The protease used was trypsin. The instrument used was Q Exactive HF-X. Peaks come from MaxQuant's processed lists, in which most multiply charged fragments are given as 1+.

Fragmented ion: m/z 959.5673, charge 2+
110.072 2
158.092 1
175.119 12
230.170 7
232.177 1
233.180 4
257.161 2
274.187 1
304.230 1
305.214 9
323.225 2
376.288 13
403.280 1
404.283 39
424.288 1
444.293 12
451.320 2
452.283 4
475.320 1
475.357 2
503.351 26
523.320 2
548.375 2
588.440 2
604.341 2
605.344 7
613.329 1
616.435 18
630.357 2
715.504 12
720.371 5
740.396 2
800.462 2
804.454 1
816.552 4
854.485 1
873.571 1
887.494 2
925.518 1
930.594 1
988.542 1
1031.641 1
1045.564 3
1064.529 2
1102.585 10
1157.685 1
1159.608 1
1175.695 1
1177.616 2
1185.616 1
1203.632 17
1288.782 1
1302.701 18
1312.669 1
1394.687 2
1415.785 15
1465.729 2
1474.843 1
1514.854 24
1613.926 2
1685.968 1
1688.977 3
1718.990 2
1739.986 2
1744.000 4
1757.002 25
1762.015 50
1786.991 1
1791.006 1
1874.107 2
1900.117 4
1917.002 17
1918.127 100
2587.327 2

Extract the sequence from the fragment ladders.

The precursor, m/z 959.5673 with charge state 2+, has neutral mass 1917.120 Da.

y series | from C-terminus | start H2O + H+ (19.018):
y1 175.119: +156.101 = R
y2 274.187: +99.068 = V
y4 444.293: +170.106 = a gap that fits A + V, or G + L/I (order open)
y? 630.357: +186.064 = a gap that fits W, or A + D, or E + G (order open)
y? 800.462: +170.105 = a gap that fits A + V, or G + L/I (order open)
y? 887.494: +87.032 = S
y? 988.542: +101.048 = T
y? 1045.564: +57.022 = G
y? 1102.585: +57.021 = G
y? 1203.632: +101.047 = T
y? 1302.701: +99.069 = V
y? 1415.785: +113.084 = L/I
y? 1514.854: +99.069 = V
Remainder from the last y ion to MH+: 403.27 = V with the terminal +304.21

Here is the b series, read from the N-terminus and starting from a proton (1.007):
b1 404.283: +403.276 = V with the terminal +304.21
b2 503.351: +99.068 = V
b3 616.435: +113.084 = L/I
b4 715.504: +99.069 = V
b5 816.552: +101.048 = T
b6 873.571: +57.019 = G
b7 930.594: +57.023 = G
b8 1031.641: +101.047 = T
b10 1175.695: +144.054 = a gap that fits G + S (order open)
b11 1288.782: +113.087 = L/I
b? 1474.843: +186.061 = a gap that fits W, or A + D, or E + G (order open)

Joining the ladders at b 1175.695 and y 800.462: 57.02 = G

Sequence with mass gaps: (tmtpro)-VVLVTGGTSGL{186.061}{170.106}VR. L = Leu or Ile.

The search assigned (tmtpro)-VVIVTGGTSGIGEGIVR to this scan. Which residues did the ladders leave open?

186.061 Da is GE, whose residues add up to 186.064.
170.106 Da is GI, whose residues add up to 170.106.
Whole peptide: calculated 1917.122 Da, measured 1917.120.

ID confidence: 99%
Annotated peaks: y1-NH3 (158.09) | y1 (175.12) | y2-NH3 (257.16) | y2 (274.19) | intact tag (305.21) | a1 (376.29) | b1 (404.28) | y4 (444.29) | a2 (475.36) | b2 (503.35) | a3 (588.44) | y6-NH3 (613.33) | b3 (616.44) | y6 (630.36) | b4 (715.50) | y8 (800.46) | b5 (816.55) | b6 (873.57) | y9 (887.49) | b7 (930.59) | y10 (988.54) | b8 (1031.64) | y11 (1045.56) | y12 (1102.59) | b10-H2O (1157.69) | b10 (1175.70) | y13-H2O (1185.62) | y13 (1203.63) | b11 (1288.78) | y14 (1302.70) | y15 (1415.79) | b13 (1474.84) | y16 (1514.85) | precursor (1918.13)